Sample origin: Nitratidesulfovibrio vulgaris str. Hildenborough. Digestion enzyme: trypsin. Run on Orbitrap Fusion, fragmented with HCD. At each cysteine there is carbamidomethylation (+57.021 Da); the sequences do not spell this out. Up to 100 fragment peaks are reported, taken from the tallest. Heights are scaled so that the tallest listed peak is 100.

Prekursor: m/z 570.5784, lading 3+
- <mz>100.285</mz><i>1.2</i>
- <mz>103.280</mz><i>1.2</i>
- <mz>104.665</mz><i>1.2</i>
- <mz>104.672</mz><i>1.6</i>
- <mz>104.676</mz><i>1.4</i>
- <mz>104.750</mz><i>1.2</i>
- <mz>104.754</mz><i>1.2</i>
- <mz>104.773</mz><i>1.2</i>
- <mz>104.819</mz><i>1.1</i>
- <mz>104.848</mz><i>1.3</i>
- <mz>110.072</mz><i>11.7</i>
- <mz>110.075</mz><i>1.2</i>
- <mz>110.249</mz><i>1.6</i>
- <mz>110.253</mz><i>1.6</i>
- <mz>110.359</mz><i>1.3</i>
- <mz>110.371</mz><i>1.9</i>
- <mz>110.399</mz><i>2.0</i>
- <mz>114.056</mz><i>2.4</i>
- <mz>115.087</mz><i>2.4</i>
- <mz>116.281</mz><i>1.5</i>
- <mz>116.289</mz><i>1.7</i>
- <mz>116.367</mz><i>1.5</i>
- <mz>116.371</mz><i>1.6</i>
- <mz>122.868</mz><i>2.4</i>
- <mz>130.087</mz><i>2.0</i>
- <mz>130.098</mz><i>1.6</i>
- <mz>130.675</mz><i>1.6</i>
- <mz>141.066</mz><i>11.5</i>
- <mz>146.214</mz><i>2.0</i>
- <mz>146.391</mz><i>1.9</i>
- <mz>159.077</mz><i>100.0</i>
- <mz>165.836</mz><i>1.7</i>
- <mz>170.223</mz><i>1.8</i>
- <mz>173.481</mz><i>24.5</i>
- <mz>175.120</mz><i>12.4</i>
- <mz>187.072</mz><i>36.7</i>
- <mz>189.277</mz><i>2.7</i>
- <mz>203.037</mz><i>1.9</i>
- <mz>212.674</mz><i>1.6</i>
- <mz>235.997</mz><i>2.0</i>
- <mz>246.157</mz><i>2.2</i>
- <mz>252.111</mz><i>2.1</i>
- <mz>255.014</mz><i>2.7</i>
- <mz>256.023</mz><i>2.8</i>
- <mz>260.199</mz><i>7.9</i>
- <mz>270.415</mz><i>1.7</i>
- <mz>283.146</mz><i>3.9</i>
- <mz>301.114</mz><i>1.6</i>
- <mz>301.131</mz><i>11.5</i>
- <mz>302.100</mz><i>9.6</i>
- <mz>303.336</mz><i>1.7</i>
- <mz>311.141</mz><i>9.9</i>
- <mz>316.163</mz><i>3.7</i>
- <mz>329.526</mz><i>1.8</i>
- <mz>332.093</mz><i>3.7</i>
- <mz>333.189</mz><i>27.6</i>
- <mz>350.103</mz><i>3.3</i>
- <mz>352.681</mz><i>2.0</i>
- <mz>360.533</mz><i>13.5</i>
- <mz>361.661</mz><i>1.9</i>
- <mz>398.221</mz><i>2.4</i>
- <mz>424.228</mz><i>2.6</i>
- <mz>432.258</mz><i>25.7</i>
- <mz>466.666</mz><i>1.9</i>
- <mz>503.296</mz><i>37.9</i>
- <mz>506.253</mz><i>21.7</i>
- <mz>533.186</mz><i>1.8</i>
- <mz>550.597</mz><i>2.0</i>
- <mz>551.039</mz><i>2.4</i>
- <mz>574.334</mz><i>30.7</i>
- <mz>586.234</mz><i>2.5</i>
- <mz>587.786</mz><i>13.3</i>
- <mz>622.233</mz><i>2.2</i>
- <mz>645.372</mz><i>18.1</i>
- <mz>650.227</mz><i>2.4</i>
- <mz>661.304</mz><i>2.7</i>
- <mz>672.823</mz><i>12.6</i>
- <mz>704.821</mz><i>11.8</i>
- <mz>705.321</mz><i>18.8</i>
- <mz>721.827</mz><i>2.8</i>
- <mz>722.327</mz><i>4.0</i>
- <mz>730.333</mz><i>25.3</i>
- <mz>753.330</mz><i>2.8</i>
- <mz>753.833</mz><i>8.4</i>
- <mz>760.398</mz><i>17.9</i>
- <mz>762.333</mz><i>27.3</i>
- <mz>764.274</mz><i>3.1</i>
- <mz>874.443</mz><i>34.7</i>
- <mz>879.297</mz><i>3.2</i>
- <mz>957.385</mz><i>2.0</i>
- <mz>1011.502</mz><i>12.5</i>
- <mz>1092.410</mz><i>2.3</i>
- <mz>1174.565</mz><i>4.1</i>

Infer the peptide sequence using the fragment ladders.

With a charge of 3+, the precursor at m/z 570.5784 amounts to 1708.713 Da as a neutral molecule.

The y ions, taken from the C-terminus, build up from water plus a proton (19.018):
y1 175.120: +156.102 = R
y2 246.157: +71.037 = A
y3 333.189: +87.032 = S
y4 432.258: +99.069 = V
y5 503.296: +71.038 = A
y6 574.334: +71.038 = A
y7 645.372: +71.038 = A
y8 760.398: +115.026 = D
y9 874.443: +114.045 = N
y10 1011.502: +137.059 = H
y11 1174.565: +163.063 = Y
MH+ minus the last y ion: 535.16 = a stretch of undetermined residues

Series: b; read from: N-terminus; start: a proton (1.007):
b? 187.072: +186.065 = possibly W, or A + D, or E + G
b? 302.100: +115.028 = D

Across the two ladders, b 302.100 to the complement of y 1174.565: 234.06 = possibly M(+15.99) + S

Combined: <186.065>D<234.06>YHNDAAAVSAR. These steps give only the mass of each gap.

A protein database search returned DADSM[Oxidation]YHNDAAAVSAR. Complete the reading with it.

186.065: DA, 186.064 by calculation
234.06: SM[Oxidation], 234.067 by calculation
Total: 1708.711 Da calculated, 1708.713 Da from the precursor.

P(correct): 0.99
Labelled peaks: 175.120 y1, 246.157 y2, 333.189 y3, 432.258 y4, 503.296 y5, 574.334 y6, 645.372 y7, 760.398 y8, 874.443 y9, 1011.502 y10, 506.253 y10^2+, 1174.565 y11, 587.786 y11^2+, 661.304 y12^2+, 704.821 y13^2+, 762.333 y14^2+, 187.072 b2, 302.100 b3, 533.186 b9^2+, 316.163 y3-17, 672.823 y13-64^2+, 730.333 y14-64^2+, 753.330 y14-18^2+, 466.666 b8-18^2+, 159.077 a2, 252.111 int(HN), 301.114 int(NDA), 301.131 int(YH), 332.093 int(DSM[Oxidation]-18), 350.103 int(DSM[Oxidation]), 110.072 imm. H, 705.321 y13^2+ isotope